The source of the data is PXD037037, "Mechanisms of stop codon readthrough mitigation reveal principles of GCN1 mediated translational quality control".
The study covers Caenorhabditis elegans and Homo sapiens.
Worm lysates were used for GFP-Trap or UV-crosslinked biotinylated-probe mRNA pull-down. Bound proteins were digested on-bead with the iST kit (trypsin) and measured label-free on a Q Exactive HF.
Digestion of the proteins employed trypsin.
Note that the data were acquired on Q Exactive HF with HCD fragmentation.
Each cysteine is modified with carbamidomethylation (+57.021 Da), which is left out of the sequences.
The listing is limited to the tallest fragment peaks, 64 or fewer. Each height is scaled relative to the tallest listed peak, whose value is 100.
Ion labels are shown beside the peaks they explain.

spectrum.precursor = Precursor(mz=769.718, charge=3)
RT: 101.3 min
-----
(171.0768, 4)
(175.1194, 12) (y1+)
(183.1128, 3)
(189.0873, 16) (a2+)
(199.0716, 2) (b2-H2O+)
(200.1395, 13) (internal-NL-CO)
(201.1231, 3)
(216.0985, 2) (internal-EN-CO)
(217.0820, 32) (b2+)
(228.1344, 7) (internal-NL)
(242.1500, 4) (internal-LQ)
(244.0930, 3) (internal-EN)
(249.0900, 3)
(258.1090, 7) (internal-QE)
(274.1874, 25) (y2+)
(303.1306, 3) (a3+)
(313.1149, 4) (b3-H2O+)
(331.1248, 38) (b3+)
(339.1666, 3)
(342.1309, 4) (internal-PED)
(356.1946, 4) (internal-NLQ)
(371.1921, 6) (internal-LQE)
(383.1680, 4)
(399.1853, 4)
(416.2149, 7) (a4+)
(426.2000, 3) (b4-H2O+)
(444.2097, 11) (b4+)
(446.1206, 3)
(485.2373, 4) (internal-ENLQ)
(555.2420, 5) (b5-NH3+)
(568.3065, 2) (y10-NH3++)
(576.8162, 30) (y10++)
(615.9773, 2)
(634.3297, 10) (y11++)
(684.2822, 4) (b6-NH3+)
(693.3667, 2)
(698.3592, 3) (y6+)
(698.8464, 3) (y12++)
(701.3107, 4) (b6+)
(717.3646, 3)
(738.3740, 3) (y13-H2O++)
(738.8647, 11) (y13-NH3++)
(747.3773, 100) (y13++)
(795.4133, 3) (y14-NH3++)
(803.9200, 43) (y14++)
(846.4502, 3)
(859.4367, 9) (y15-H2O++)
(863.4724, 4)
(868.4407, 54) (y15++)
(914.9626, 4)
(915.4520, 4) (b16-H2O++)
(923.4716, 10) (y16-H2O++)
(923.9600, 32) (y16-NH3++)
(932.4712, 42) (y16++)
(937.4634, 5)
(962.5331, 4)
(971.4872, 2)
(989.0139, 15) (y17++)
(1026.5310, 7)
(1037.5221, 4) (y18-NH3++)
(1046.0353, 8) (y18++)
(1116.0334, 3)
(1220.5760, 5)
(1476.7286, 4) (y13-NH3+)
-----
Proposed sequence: SENLQEIPEDIANRTHGEVR - 0.99
Chemical formula: C95H155N31O36
Matched intensity: 90%
Bond coverage: 12 of 19
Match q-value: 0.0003
Source protein: Protein unc-87 (unc-87, P37806)
Protein positions: 267-286